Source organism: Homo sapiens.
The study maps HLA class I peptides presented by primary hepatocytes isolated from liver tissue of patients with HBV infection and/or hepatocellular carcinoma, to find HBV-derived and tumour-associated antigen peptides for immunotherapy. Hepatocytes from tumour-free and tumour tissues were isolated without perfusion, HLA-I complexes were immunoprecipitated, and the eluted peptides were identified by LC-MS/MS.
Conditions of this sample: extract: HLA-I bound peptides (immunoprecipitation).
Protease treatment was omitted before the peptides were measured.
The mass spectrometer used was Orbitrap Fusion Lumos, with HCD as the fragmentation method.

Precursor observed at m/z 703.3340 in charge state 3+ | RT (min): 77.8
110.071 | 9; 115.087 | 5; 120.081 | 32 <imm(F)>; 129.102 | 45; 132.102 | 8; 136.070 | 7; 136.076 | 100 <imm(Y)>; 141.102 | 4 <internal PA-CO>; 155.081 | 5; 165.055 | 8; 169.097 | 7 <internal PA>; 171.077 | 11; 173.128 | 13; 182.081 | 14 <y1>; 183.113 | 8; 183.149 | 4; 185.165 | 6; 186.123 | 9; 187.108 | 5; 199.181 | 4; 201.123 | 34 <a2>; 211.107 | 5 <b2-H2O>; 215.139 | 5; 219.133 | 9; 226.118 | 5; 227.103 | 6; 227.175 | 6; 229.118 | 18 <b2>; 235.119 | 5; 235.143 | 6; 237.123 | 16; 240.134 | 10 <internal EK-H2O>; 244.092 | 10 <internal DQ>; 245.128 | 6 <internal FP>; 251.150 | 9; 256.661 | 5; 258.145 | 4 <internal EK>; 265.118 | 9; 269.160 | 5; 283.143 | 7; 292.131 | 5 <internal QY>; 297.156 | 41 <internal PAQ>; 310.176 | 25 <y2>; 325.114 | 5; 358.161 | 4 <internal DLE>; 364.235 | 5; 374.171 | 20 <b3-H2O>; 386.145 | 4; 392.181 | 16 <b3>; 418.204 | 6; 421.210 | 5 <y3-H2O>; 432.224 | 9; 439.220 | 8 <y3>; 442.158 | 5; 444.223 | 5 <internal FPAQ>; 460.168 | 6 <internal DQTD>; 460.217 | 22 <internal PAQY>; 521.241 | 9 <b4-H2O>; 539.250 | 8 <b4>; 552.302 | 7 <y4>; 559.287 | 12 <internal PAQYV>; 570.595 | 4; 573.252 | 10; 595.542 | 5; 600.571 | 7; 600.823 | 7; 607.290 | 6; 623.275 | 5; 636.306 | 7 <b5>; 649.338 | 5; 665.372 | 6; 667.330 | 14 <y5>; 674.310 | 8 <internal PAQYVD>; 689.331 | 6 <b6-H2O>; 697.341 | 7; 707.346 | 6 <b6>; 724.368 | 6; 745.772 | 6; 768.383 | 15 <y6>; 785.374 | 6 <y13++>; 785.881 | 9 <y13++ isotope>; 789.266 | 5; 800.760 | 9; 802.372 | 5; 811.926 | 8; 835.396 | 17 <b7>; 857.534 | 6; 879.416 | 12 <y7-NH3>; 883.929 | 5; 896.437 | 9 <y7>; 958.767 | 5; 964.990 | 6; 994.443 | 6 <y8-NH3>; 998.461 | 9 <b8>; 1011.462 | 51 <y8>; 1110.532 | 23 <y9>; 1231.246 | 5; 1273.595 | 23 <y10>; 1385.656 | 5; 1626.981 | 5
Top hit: EVYFPAQYVDQTDLEKY
Reliability: 0.99
Modified residues: none
Monoisotopic mass: 2106.9786 Da
Matched intensity: 62%
Bonds covered: 15 of 16
Taxon: Homo sapiens
Observed mass: 2106.980 Da